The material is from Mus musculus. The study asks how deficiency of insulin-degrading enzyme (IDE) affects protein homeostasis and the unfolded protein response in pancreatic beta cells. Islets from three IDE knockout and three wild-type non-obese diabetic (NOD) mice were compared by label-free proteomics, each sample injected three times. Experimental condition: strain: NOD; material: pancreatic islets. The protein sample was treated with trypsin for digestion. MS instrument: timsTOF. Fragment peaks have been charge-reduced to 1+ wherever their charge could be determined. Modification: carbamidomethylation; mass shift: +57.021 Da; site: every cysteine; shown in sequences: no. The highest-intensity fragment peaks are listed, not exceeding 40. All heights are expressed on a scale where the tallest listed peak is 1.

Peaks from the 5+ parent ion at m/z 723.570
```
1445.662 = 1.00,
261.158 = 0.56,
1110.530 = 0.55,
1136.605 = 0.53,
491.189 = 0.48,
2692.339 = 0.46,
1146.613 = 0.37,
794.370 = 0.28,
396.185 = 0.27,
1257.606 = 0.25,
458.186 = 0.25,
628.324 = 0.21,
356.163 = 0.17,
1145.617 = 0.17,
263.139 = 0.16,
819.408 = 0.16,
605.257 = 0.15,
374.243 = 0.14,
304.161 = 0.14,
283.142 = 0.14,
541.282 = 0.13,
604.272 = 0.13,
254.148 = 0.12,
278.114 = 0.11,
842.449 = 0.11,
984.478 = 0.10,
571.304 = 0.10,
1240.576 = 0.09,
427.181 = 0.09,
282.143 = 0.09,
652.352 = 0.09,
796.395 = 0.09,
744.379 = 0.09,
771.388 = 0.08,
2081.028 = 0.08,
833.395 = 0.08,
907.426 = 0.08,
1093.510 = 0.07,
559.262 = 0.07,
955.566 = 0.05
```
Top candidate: not identified